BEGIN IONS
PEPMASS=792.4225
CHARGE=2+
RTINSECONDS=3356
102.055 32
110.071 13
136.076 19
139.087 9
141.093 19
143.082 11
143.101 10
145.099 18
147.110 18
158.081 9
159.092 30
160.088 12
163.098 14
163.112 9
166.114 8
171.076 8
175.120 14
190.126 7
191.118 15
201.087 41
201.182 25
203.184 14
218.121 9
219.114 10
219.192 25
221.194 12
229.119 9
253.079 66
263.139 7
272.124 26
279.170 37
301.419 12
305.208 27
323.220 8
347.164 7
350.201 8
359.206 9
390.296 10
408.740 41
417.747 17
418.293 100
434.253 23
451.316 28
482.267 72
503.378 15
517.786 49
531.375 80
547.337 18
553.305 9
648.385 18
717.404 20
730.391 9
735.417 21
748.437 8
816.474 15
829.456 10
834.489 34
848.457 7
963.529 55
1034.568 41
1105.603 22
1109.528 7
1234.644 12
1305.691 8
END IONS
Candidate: [iTRAQ8plex]-ELTSVEAAEAFL
How sure: 0.99
Chemical formula: C64[13C]7H114N15[15N]O24 | Precursor error: -5.8 ppm | Matched intensity: 28% | Protein: Protein disulfide-isomerase (C7M84_004883, A0A423TJ95) | Protein's organism: Penaeus vannamei
Annotation: 102.06 = imm. E, 272.12 = EAA internal, 279.17 = y2, 434.25 = b1, 547.34 = b2, 648.39 = b3, 717.40 = b4-H2O, 735.42 = b4, 816.47 = b5-H2O, 834.49 = b5, 963.53 = b6, 1034.57 = b7, 1105.60 = b8, 1234.64 = b9, 1305.69 = b10

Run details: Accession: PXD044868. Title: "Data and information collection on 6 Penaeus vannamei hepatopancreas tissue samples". Organism of origin: Penaeus vannamei. Sample details: material: hepatopancreas; treatment: white spot syndrome virus infection; time: 12 h post infection. Proteins were subjected to digestion with trypsin. What were the spectra measured on? Q Exactive HF.